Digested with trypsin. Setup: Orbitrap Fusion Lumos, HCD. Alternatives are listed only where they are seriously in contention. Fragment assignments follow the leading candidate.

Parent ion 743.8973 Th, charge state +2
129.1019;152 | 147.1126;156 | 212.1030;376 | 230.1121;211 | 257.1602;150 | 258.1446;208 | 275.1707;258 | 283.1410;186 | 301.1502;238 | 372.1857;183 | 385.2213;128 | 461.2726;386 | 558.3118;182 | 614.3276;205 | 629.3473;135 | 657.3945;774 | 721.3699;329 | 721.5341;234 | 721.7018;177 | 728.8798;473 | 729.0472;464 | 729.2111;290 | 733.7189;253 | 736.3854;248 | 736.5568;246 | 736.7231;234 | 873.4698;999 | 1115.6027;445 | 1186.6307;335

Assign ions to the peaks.
mz,ion
129.1019,y1-H2O
147.1126,y1
212.1030,b3-H2O
230.1121,b3
257.1602,y2-H2O
258.1446,y2-NH3
275.1707,y2
283.1410,b4-H2O
301.1502,b4
372.1857,b5
385.2213,AAK(+114.04) internal
461.2726,y4
558.3118,y9++
614.3276,b6
629.3473,y11++
657.3945,y6
873.4698,y8
1115.6027,y9
1186.6307,y10

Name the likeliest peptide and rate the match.
ASAAAK(+114.04)SEPVSVQK [near certain]

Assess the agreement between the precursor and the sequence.
Against the calculated m/z of 743.8966, the error is +0.9 ppm.